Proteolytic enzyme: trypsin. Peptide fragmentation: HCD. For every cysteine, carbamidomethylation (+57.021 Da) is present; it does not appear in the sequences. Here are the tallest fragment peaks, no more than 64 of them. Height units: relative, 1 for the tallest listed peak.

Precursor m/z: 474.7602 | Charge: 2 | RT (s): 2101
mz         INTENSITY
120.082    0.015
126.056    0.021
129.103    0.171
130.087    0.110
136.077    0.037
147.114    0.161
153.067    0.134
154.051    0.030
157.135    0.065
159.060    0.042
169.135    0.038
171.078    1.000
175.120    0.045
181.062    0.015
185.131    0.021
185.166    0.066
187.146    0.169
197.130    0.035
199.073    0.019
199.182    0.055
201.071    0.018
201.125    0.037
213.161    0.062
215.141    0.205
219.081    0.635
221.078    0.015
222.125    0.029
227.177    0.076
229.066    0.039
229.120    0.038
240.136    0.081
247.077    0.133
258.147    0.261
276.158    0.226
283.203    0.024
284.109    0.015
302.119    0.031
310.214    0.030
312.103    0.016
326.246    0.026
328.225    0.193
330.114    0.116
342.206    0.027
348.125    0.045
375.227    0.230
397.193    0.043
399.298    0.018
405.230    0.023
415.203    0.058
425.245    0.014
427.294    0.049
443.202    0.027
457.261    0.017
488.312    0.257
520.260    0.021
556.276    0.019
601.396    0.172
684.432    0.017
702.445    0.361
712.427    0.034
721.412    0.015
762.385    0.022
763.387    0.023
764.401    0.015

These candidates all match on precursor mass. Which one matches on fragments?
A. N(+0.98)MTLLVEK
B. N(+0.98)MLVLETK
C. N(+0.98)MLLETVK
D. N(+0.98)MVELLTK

A
b and y ions that find a matching peak: 8 for A, 3 for B, 3 for C and 3 for D.

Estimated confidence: high
Fragment matches: y(1)-H2O at 129.103; y(1)-NH3 at 130.087; y(1) at 147.114; int(LV-CO) at 185.166; int(TL-CO) at 187.146; int(TL-H2O) at 197.130; int(LL-CO) at 199.182; int(VE-CO) at 201.125; int(LV) at 213.161; int(TL) at 215.141; a(2) at 219.081; int(LL) at 227.177; b(2)-H2O at 229.066; int(VE) at 229.120; b(2) at 247.077; y(2)-H2O at 258.147; y(2) at 276.158; int(TLL-H2O) at 310.214; int(LLV) at 326.246; int(TLL) at 328.225; b(3)-H2O at 330.114; int(LVE) at 342.206; b(3) at 348.125; y(3) at 375.227; int(TLLV) at 427.294; b(4)-H2O at 443.202; y(4) at 488.312; y(5) at 601.396; y(6)-H2O at 684.432; y(6) at 702.445